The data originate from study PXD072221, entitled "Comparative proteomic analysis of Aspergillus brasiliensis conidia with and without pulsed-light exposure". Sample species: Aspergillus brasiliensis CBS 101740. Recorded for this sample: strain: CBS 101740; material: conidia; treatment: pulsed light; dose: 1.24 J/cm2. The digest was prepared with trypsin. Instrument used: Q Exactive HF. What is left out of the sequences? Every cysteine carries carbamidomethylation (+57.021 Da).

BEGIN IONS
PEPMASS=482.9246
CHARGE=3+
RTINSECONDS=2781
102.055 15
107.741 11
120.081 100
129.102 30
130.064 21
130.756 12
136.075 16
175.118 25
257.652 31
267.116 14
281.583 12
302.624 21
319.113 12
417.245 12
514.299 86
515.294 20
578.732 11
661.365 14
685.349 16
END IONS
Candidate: DKELGAATFPLER [0.90]
Share of listed intensity explained: 62%
Bond coverage: 5 of 12
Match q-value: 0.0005
Protein: Tricalbin (ASPBRDRAFT_34995, A0A1L9U4F8)
Location: 540-552
Organism: Aspergillus brasiliensis
Precursor neutral mass: 1445.752 Da
Order not shown by the fragments: D1-A7, L11-E12
Annotated peaks: 102.055: immonium E | 120.081: immonium F | 175.118: y1 | 257.652: y4 2+ | 417.245: y3 | 514.299: y4 | 661.365: y5 | 685.349: b7